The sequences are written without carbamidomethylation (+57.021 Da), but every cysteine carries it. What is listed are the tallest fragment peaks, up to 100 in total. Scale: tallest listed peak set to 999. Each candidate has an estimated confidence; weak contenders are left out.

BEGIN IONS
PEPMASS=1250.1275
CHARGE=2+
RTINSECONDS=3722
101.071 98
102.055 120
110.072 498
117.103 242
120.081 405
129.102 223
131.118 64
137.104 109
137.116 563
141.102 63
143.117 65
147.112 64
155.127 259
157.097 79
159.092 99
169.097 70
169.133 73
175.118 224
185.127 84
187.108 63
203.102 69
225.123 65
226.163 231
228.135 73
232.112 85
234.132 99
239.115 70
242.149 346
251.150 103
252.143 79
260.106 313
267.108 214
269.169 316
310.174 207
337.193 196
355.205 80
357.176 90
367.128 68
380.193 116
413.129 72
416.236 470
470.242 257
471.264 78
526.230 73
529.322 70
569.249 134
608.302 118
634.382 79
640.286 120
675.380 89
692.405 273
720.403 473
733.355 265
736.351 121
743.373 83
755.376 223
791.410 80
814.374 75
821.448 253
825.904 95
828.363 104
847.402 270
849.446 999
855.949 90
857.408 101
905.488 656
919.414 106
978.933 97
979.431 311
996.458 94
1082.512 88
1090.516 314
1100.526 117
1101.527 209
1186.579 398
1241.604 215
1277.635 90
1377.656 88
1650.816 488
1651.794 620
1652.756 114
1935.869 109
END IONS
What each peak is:
  155.127 y1
  226.163 y2
  355.205 y3
  755.376 y6
  1650.816 y14
  825.904 y14^2
  242.149 b2
  720.403 b6
  849.446 b7
  137.116 y1-18
  337.193 y3-18
  225.123 b2-17
  692.405 a6
  821.448 a7
  1241.604 parent-17^2
  357.176 int QLD
  380.193 int LHE
  101.071 Q immonium
  102.055 E immonium
  110.072 H immonium
  159.092 W immonium
Leading candidate: LQLDLHEPPVSQCVQWVDEAK[+8.0142]
Confidence in the match: 90%
Other contenders: n/a
Molecular formula: C104[13C]6H171N27[15N]2O35S; Share of listed intensity explained: 37%; Observed mass: 2498.240 Da

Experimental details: Sample organism: Homo sapiens. Conditions of this sample: strain: HEK293T; material: nuclear extract pull-down; extract: mononucleosome pull-down, in-gel digest; bait: H2AK119ub1 mononucleosome and unmodified H2A mononucleosome mixed. Proteins were proteolysed with trypsin. Fragmentation by HCD; spectra measured on Q Exactive.